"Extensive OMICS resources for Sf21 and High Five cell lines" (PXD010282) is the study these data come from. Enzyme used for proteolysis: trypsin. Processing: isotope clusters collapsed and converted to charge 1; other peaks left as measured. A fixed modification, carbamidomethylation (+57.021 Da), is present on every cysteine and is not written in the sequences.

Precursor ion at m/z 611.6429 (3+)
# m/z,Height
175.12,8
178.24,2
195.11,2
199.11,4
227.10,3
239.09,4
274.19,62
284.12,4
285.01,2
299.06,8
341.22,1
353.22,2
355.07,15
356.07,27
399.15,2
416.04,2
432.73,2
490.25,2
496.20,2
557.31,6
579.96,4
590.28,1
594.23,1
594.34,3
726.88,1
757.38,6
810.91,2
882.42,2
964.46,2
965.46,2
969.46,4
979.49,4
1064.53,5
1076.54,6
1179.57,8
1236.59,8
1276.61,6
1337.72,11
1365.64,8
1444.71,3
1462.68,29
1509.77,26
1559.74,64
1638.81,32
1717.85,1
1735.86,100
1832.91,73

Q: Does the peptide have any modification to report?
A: No, none to report.

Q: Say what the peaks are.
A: 175.12 [y1], 195.11 [b2], 199.11 [int PE-CO], 227.10 [int PE], 274.19 [y2], 284.12 [int PEG], 399.15 [int PEGD], 432.73 [b8²⁺], 496.20 [b5], 557.31 [y5], 726.88 [y13²⁺], 757.38 [y7], 810.91 [y15-H2O²⁺], 969.46 [y9], 1076.54 [b10], 1276.61 [b12], 1337.72 [y12], 1444.71 [b14], 1509.77 [y14], 1559.74 [b15], 1638.81 [y15], 1717.85 [y16-H2O], 1735.86 [y16], 1832.91 [p]

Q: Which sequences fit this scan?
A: {"PPEGDVIRPDAEPADVR": "98%"}

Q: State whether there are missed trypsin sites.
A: None present.

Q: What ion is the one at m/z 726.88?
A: What appears at m/z 726.88 is y13²⁺, namely the last 13 residues (DVIRPDAEPADVR), charge 2+.

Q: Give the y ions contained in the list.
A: y1, y2, y5, y7, y9, y12, y13, y14, y15 and y16.